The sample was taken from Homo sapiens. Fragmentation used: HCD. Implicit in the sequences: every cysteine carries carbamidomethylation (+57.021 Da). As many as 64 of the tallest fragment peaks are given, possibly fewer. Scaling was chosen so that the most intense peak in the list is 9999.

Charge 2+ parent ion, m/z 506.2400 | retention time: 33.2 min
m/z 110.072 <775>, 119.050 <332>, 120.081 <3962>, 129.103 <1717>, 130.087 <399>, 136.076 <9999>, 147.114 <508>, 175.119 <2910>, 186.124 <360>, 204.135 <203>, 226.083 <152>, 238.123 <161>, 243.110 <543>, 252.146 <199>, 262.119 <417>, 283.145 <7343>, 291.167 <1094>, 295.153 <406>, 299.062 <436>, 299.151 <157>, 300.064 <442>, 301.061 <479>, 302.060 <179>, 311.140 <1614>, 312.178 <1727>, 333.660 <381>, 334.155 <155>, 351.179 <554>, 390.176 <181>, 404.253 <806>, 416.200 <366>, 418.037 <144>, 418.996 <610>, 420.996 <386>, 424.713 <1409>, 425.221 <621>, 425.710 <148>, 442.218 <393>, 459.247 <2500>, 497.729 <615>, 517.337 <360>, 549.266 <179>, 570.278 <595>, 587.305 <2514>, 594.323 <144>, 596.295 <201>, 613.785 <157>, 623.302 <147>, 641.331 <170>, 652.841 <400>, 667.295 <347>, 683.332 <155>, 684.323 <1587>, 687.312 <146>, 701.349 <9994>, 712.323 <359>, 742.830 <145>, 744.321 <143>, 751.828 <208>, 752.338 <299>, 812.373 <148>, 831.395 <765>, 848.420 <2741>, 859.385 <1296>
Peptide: YFNQFHR, probability 0.90
PTMs: none | Theoretical neutral mass: 1010.4722 Da | Error: -6.7 ppm | Intensity explained: 78% | Backbone bonds with an ion: 6 of 6 | Protein match: Calreticulin-3 (CALR3, Q96L12) | Residues: 374-380 | Protein's organism: Homo sapiens | Precursor neutral mass: 1010.465 Da | Stretches of unproven order: none
Annotated peaks:
m/z 110.072 <775> imm. H, 119.050 <332> n/a, 120.081 <3962> imm. F, 129.103 <1717> n/a, 130.087 <399> n/a, 136.076 <9999> imm. Y, 147.114 <508> n/a, 175.119 <2910> y1, 186.124 <360> n/a, 204.135 <203> n/a, 226.083 <152> n/a, 238.123 <161> n/a, 243.110 <543> int. NQ, 252.146 <199> n/a, 262.119 <417> int. FN, 283.145 <7343> a2, 291.167 <1094> n/a, 295.153 <406> y2-NH3, 299.062 <436> n/a, 299.151 <157> n/a, 300.064 <442> n/a, 301.061 <479> n/a, 302.060 <179> n/a, 311.140 <1614> b2, 312.178 <1727> y2, 333.660 <381> n/a, 334.155 <155> n/a, 351.179 <554> y5 2+, 390.176 <181> int. FNQ, 404.253 <806> n/a, 416.200 <366> y6-NH3 2+, 418.037 <144> n/a, 418.996 <610> n/a, 420.996 <386> n/a, 424.713 <1409> y6 2+, 425.221 <621> n/a, 425.710 <148> n/a, 442.218 <393> y3-NH3, 459.247 <2500> y3, 497.729 <615> parent-NH3 2+, 517.337 <360> n/a, 549.266 <179> n/a, 570.278 <595> y4-NH3, 587.305 <2514> y4, 594.323 <144> n/a, 596.295 <201> n/a, 613.785 <157> n/a, 623.302 <147> n/a, 641.331 <170> n/a, 652.841 <400> n/a, 667.295 <347> n/a, 683.332 <155> n/a, 684.323 <1587> y5-NH3, 687.312 <146> n/a, 701.349 <9994> y5, 712.323 <359> n/a, 742.830 <145> n/a, 744.321 <143> n/a, 751.828 <208> n/a, 752.338 <299> n/a, 812.373 <148> n/a, 831.395 <765> y6-NH3, 848.420 <2741> y6, 859.385 <1296> n/a